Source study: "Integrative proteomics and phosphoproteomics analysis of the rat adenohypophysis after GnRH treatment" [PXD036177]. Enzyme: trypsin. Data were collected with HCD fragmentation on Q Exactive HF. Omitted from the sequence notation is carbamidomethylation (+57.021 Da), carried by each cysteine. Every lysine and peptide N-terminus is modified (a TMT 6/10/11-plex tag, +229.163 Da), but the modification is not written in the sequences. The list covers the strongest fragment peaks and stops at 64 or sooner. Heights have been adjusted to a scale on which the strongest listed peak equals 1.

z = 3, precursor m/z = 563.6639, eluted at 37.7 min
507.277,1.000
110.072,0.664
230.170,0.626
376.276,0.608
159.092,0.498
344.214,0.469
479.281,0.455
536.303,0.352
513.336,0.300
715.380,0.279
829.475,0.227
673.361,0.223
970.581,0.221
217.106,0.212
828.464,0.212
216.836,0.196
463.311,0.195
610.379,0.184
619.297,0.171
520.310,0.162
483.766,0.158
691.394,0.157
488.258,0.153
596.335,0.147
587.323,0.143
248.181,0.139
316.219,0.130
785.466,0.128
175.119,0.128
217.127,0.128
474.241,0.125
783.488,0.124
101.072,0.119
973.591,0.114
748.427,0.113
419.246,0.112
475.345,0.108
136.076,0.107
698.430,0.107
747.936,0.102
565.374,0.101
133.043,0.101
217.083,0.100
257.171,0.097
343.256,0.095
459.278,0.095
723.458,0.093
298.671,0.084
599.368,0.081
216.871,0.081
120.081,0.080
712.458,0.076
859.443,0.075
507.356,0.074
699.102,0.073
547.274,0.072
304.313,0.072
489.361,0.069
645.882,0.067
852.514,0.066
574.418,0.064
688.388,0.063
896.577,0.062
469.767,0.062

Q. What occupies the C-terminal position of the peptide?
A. The residue is lysine (K).

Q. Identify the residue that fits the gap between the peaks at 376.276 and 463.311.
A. The two peaks differ by 87.035; this matches serine (S), residue mass 87.032.

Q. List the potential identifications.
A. TQHLQELFSK, 99%

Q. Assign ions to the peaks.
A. 110.07 -> immonium H, 230.17 -> tag ion, 376.28 -> y1, 463.31 -> y2, 610.38 -> y3, 483.77 -> b6(2+), 596.34 -> b3, 101.07 -> immonium Q, 419.25 -> b5(2+), 459.28 -> b2, 723.46 -> y4, 298.67 -> b3(2+), 120.08 -> immonium F, 852.51 -> y5